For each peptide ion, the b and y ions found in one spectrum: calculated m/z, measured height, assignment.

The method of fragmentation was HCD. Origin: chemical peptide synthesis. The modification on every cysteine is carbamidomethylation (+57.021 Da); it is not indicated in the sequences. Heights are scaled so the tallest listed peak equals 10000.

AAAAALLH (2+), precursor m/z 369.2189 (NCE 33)
-----
1. 156.077=10000 <y1>
2. 143.081=3301 <b2>
3. 214.119=1899 <b3>
4. 269.161=1899 <y2>
5. 453.282=1500 <y4>
6. 524.319=1100 <y5>
7. 595.356=1000 <y6>
8. 382.245=700 <y3>
9. 262.663=200 <y5++>
10. 666.393=200 <y7>
-----

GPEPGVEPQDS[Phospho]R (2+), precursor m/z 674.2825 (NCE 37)
-----
1. 155.081=10000 <b2>
2. 682.256=2500 <y5>
3. 175.119=2200 <y1>
4. 284.124=2200 <b3>
5. 1064.441=800 <y9>
6. 1006.448=700 <b10>
7. 342.117=400 <y2>
-----

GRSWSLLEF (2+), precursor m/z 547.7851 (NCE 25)
-----
1. 800.441=10000 <b7>
2. 929.484=9102 <b8>
3. 166.086=5601 <y1>
4. 687.357=5200 <b6>
5. 295.129=1500 <y2>
6. 400.724=1200 <b7++>
7. 465.246=1200 <b8++>
8. 574.273=600 <b5>
9. 344.182=500 <b6++>
10. 408.213=500 <y3>
11. 487.241=400 <b4>
-----

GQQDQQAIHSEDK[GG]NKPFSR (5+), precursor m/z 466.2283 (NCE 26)
-----
1. 548.281=10000 <y13+++>
2. 486.908=4500 <y11+++>
3. 524.602=3999 <y12+++>
4. 661.328=3301 <y10++>
5. 590.968=2900 <y14+++>
6. 186.087=2500 <b2>
7. 506.272=2100 <y4>
8. 729.858=1801 <y11++>
9. 429.173=1200 <b4>
10. 557.231=900 <b5>
11. 314.146=600 <b3>
12. 495.778=600 <y7++>
13. 553.291=600 <y8++>
14. 253.640=500 <y4++>
15. 409.219=500 <y3>
16. 671.996=500 <y16+++>
17. 374.709=400 <y6++>
18. 786.400=300 <y12++>
19. 175.119=200 <y1>
20. 262.151=200 <y2>
21. 369.196=200 <y8+++>
22. 617.812=200 <y9++>
-----

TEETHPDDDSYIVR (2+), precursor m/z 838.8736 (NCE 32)
-----
1. 1079.500=10000 <y9>
2. 637.367=1500 <y5>
3. 598.247=1400 <b5>
4. 608.783=1300 <y10++>
5. 231.098=1100 <b2>
6. 867.421=1000 <y7>
7. 175.119=800 <y1>
8. 752.394=800 <y6>
9. 1216.559=700 <y10>
10. 982.448=600 <y8>
11. 360.140=500 <b3>
12. 723.828=500 <y12++>
13. 461.188=400 <b4>
14. 540.254=400 <y9++>
15. 659.307=400 <y11++>
16. 1317.607=300 <y11>
17. 274.187=200 <y2>
18. 788.350=200 <y13++>
19. 1040.380=200 <b9>
20. 1403.560=200 <b12>
21. 387.271=100 <y3>
22. 925.353=100 <b8>
23. 1290.476=100 <b11>
24. 1446.650=100 <y12>
-----